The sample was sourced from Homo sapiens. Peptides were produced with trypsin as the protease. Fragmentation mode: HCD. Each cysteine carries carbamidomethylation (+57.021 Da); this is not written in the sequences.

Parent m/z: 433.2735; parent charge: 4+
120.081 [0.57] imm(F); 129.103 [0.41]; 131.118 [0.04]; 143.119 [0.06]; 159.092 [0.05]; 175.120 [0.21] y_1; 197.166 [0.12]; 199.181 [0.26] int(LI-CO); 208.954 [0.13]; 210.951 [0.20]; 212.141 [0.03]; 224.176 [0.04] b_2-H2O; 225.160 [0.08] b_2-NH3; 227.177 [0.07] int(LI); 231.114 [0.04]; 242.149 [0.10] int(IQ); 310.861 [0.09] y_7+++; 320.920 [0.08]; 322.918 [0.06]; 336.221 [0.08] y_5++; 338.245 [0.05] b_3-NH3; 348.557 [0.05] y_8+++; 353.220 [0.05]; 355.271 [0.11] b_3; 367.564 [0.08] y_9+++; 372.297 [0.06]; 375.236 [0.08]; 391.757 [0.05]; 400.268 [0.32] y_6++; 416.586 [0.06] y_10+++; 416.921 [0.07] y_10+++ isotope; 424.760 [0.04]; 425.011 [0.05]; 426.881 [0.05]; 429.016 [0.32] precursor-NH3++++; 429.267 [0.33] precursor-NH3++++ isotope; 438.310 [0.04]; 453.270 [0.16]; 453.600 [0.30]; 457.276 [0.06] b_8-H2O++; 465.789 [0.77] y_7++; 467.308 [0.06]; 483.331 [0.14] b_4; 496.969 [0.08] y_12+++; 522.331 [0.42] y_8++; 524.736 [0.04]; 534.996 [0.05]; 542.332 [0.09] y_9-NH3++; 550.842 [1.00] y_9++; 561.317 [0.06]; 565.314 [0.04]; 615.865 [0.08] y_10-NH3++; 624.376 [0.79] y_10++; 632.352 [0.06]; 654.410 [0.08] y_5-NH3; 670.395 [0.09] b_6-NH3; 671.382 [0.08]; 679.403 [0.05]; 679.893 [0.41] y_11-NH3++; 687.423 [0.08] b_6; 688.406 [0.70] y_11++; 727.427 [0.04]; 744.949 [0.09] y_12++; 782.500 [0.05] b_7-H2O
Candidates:
- KLIQFGLMKNLIRR - very high
Chemical formula: C79H140N24O17S
Intensity explained: 75%
Species: Homo sapiens
Precursor neutral mass: 1729.065 Da
Order taken from the database: K1-L2, N10-R13